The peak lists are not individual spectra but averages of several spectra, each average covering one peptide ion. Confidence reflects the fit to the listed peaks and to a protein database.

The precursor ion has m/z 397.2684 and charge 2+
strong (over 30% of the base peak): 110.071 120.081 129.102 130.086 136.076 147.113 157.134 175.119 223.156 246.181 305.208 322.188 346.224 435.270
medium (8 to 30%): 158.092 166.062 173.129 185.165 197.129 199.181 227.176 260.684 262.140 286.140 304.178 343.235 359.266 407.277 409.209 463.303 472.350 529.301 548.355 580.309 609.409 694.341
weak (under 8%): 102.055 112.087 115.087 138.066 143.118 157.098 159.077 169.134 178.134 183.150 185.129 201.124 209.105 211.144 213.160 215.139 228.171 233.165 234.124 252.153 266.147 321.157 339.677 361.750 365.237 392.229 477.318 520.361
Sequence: ALHILVK
How sure: near certain, 99%
Mods: none | Molecular formula: C38H68N10O8 | Calculated monoisotopic mass: 792.5222 Da | Share of listed intensity explained: 62% | Protein: Peptidyl-prolyl cis-trans isomerase C (ppiC, P0A9L5) | Location: 7-13 | Taxon: Escherichia coli | Order taken from the database: none
Fragment matches: 322.188 b3, 110.071 imm. H, 147.113 y1, 129.102 y1-H2O, 130.086 y1-NH3, 157.134 a2, 435.270 b4, 305.208 y5^2, 246.181 y2, 359.266 y3, 227.176 internal IL, 472.350 y4, 185.165 internal LV-CO, 609.409 y5, 199.181 internal IL-CO, 463.303 internal HILV, 304.178 b3-H2O, 548.355 b5, 407.277 a4, 185.129 b2, 213.160 internal LV, 477.318 internal LHIL, 361.750 y6^2, 520.361 a5, 228.171 y2-H2O

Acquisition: The biological source of the sample is Escherichia coli. Acquired with HCD fragmentation.